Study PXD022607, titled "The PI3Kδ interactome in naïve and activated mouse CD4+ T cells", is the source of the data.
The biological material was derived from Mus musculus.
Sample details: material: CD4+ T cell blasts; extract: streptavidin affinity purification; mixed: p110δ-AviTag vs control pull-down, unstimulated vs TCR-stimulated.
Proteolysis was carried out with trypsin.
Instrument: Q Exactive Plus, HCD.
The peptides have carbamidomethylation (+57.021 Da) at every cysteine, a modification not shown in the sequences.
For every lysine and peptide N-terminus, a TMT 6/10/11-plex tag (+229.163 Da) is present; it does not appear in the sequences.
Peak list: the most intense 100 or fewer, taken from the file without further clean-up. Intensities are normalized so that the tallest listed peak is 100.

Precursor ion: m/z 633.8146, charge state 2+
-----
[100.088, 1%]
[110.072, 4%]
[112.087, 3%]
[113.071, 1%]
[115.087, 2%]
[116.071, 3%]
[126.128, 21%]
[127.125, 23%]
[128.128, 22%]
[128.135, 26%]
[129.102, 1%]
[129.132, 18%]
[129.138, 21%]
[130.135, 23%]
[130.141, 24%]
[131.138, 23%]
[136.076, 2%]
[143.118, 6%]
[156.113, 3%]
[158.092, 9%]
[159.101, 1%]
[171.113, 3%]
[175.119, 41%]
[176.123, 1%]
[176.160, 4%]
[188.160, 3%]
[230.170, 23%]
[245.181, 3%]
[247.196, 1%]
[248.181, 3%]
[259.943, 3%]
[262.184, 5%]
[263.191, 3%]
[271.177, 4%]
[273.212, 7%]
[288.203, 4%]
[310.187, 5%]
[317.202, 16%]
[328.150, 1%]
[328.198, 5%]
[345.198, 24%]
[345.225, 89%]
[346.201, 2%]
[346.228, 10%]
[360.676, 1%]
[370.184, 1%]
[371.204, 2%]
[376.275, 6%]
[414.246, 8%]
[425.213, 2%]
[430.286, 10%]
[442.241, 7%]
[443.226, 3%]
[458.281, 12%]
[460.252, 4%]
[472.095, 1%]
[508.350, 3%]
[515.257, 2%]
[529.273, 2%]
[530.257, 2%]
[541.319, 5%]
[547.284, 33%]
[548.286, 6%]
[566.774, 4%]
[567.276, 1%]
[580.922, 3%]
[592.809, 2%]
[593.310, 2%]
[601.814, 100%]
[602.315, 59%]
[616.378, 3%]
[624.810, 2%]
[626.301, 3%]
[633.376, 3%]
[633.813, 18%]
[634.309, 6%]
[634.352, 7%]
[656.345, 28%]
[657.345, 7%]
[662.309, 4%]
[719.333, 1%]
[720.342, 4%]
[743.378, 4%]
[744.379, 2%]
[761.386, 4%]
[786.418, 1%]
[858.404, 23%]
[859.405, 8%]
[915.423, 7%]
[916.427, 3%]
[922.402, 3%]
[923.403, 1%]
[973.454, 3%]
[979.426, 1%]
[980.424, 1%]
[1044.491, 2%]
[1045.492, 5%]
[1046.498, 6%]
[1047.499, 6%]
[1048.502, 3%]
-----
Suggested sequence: DLM(ox)DSN(deam)GIR
Confidence in the match: 99%
Modifications: oxidation on M3 and deamidation on N6
Molecular formula: C48[13C]4H88N13[15N]O20S
Mass error: +1.7 ppm
Matched intensity: 85%
Backbone bonds with an ion: 8 of 8
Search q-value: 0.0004
Protein: DnaJ heat shock protein family (Hsp40) member C13 (Dnajc13, D4AFX7)
Protein positions: 934-942
Taxon: Mus musculus
Residues whose order the peaks leave open: none
Identified fragments:
112.087 R-NH3 immonium
126.128 tag reporter
127.125 tag reporter
128.128 tag reporter
128.135 tag reporter
129.132 tag reporter
129.138 tag reporter
130.135 tag reporter
130.141 tag reporter
131.138 tag reporter
143.118 internal-GI-CO
158.092 y1-NH3
171.113 internal-GI
175.119 y1
176.123 y1 M+1
230.170 cleaved tag
271.177 y2-NH3
288.203 y2
317.202 a1
328.198 y3-NH3
345.198 b1
345.225 y3
346.201 b1 M+1
346.228 y3 M+1
430.286 a2
442.241 y4-H2O
443.226 y4-NH3
458.281 b2
460.252 y4
529.273 y5-H2O
530.257 y5-NH3
541.319 b3-CH4SO
547.284 y5
548.286 y5 M+1
601.814 precursor-CH4SO++
602.315 precursor-CH4SO++ M+1
624.810 precursor-H2O++
633.813 precursor++
634.309 precursor++ M+1
656.345 b4-CH4SO
657.345 b4-CH4SO M+1
662.309 y6
720.342 b4
743.378 b5-CH4SO
744.379 b5-CH4SO M+1
858.404 b6-CH4SO
859.405 b6-CH4SO M+1
915.423 b7-CH4SO
916.427 b7-CH4SO M+1
922.402 b6
923.403 b6 M+1
979.426 b7
980.424 b7 M+1